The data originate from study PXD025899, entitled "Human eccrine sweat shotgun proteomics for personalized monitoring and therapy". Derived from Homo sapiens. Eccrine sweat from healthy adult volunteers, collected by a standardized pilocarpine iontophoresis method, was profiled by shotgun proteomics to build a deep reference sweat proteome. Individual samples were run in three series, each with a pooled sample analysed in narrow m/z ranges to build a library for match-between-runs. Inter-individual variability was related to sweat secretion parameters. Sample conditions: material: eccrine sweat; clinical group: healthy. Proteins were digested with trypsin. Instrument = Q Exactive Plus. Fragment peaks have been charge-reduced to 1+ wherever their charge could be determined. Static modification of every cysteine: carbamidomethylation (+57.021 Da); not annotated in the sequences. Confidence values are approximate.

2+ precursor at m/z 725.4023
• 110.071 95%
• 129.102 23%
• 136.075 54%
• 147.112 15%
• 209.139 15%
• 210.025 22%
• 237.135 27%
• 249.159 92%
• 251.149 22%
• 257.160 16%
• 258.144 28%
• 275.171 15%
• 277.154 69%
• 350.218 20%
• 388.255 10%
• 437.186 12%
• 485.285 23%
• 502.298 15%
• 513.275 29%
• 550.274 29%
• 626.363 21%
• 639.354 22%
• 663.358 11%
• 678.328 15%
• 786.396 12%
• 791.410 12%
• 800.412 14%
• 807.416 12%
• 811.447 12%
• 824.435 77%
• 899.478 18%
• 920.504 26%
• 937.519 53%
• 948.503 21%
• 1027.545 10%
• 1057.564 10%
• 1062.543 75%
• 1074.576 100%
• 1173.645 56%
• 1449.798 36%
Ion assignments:
y9 1074.576
imm(H) 110.071
a2 249.159
y7 824.435
b9 1062.543
b2 277.154
y10 1173.645
imm(Y) 136.075
y8 937.519
parent 1449.798
y2-NH3 258.144
VH internal 237.135
a8 920.504
y1-H2O 129.102
HL internal 251.149
y5 639.354
b5 626.363
b8 948.503
IVH internal 350.218
y2-H2O 257.160
y1 147.112
y2 275.171
VH-CO internal 209.139
y4 502.298
b7 811.447
GQHN internal 437.186
y7-NH3 807.416
y3 388.255
Peptide matches:
* YIVHLGQHNLQK (very strong, 99%)
Modified residues: none
Elemental formula: C66H104N20O17
Calculated monoisotopic mass: 1448.7888 Da
Precursor mass error: +0.8 ppm
Intensity explained: 84%
Cleavages seen: 9 of 11
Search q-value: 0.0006
Protein's organism: Homo sapiens
Neutral mass: 1448.790 Da
Order taken from the database: Y1-I2, G6-Q7